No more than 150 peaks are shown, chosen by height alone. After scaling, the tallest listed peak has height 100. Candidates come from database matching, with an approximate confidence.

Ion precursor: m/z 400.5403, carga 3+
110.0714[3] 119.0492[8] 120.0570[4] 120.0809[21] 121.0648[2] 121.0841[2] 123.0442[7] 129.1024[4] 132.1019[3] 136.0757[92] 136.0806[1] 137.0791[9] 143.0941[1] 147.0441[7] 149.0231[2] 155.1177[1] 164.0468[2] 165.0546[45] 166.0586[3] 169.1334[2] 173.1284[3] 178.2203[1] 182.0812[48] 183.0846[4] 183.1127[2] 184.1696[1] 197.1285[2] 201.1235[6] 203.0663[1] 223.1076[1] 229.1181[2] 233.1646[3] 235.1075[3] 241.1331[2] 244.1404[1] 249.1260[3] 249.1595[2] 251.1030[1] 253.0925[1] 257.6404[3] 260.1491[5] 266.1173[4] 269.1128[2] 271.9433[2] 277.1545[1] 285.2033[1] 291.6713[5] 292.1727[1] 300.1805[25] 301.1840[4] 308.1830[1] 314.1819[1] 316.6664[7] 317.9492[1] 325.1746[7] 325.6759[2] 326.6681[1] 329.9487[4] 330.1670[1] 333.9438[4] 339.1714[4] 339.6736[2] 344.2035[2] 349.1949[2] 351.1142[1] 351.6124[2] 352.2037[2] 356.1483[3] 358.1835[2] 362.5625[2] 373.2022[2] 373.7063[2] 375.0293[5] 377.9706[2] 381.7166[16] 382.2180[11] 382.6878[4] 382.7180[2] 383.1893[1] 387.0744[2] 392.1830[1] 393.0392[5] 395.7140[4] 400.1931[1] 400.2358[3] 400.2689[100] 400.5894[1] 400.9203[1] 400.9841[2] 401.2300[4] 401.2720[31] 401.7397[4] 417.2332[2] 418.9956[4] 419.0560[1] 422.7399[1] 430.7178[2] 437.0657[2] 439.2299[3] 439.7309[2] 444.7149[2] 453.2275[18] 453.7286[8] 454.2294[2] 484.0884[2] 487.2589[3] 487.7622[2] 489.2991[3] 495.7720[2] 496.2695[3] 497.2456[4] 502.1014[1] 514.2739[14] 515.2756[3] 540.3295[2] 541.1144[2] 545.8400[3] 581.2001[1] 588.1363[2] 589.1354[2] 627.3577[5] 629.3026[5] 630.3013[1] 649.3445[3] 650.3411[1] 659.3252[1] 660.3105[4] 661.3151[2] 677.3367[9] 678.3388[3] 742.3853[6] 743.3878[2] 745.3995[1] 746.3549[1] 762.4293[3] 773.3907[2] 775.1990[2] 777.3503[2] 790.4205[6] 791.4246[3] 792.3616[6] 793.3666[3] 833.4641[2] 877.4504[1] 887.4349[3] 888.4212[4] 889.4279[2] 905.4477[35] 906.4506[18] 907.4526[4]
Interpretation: KRNDYLDIY (99%)
Theoretical neutral mass: 1198.5982 Da
Mass error: +0.7 ppm
Intensity explained: 40%
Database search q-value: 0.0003
Source protein: Complement C2 (C2, P06681)
Location: 401-409
Order not shown by the fragments: K1-R2, N3-D4
Peak identities:
136.0757 → immonium Y
137.0791 → immonium Y M+1
182.0812 → y1+
183.0846 → y1+ M+1
201.1235 → int. LD-CO
229.1181 → int. LD
249.1260 → b4-NH3++
257.6404 → b4++
277.1545 → y2-H2O+
285.2033 → b2+
330.1670 → b5-H2O++
339.1714 → b5++
339.6736 → b5++ M+1
392.1830 → y3-H2O+
395.7140 → b6++
444.7149 → b7-NH3++
453.2275 → b7++
453.7286 → b7++ M+1
454.2294 → b7++ M+2
497.2456 → b4-NH3+
514.2739 → b4+
515.2756 → b4+ M+1
649.3445 → a5+
659.3252 → b5-H2O+
660.3105 → b5-NH3+
661.3151 → b5-NH3+ M+1
677.3367 → b5+
678.3388 → b5+ M+1
762.4293 → a6+
773.3907 → b6-NH3+
790.4205 → b6+
791.4246 → b6+ M+1
877.4504 → a7+
887.4349 → b7-H2O+
888.4212 → b7-NH3+
889.4279 → b7-NH3+ M+1
905.4477 → b7+
906.4506 → b7+ M+1
907.4526 → b7+ M+2

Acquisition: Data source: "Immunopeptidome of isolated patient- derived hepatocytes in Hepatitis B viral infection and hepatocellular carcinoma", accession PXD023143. Material from Homo sapiens was analysed. Recorded for this sample: extract: HLA-I bound peptides (immunoprecipitation). Enzyme field: none; sample not digested. Acquisition: HCD on Orbitrap Fusion Lumos.